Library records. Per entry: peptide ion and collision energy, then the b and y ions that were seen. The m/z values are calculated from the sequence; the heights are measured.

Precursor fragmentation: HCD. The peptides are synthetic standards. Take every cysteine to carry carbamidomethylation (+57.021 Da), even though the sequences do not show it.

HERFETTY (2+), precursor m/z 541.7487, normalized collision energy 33
182.081	999	y1
267.109	230	b2
283.129	480	y2
285.643	50	b4 2+
350.164	669	b5 2+
384.177	20	y3
400.688	879	b6 2+
423.210	150	b3
451.212	669	b7 2+
570.278	80	b4
699.321	539	b5
800.369	320	b6
816.389	280	y6
901.416	210	b7
945.431	599	y7

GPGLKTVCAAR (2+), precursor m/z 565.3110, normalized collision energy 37
155.081	250	b2
175.119	210	y1
212.103	649	b3
246.156	30	y2
317.193	40	y3
325.187	100	b4
403.221	110	y7 2+
453.282	20	b5
459.763	20	y8 2+
477.224	140	y4
488.274	20	y9 2+
536.800	100	y10 2+
554.330	20	b6
576.292	270	y5
653.398	20	b7
677.340	999	y6
805.435	749	y7
918.519	140	y8
975.540	360	y9

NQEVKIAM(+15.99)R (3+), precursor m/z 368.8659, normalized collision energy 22
175.119	90	y1
197.099	40	y3 2+
243.109	190	b2
253.641	120	y4 2+
317.689	519	y5 2+
322.154	130	y2
367.223	999	y6 2+
372.151	100	b3
393.191	549	y3
431.744	509	y7 2+
465.739	20	b8 2+
471.220	60	b4
495.774	250	y8 2+
506.276	340	y4
634.370	60	y5

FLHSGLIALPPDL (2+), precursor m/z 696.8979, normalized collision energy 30
247.129	20	y2
344.182	180	y3
398.219	30	b3
441.234	999	y4
485.251	20	b4
542.272	30	b5
554.318	30	y5
655.356	90	b6
768.440	90	b7
839.477	260	b8
952.561	240	b9

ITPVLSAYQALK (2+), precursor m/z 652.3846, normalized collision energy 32
147.113	50	y1
215.139	180	b2
260.197	40	y2
331.234	70	y3
411.260	40	b4
459.293	60	y4
545.319	490	y10 2+
595.843	40	y11 2+
622.356	120	y5
693.393	140	y6
780.425	569	y7
893.509	999	y8
992.578	210	y9
1089.630	350	y10
1190.678	10	y11

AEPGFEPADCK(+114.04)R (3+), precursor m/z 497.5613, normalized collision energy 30
175.119	60	y1
201.087	370	b2
289.147	30	y3 2+
346.661	40	y4 2+
417.257	60	y2
430.706	360	y6 2+
495.227	20	y7 2+
502.230	10	b5
568.761	20	y8 2+
577.287	230	y3
597.272	50	y9 2+
645.798	699	y10 2+
692.314	340	y4
763.352	130	y5
860.404	999	y6
989.447	140	y7
1136.515	50	y8
1193.537	90	y9

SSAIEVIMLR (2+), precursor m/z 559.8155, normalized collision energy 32
175.071	90	b2
175.119	110	y1
246.108	280	b3
288.203	60	y2
359.193	50	b4
419.243	160	y3
488.235	40	b5
532.328	340	y4
587.304	20	b6
631.396	490	y5
760.439	999	y6
873.523	310	y7
944.560	190	y8
1031.592	10	y9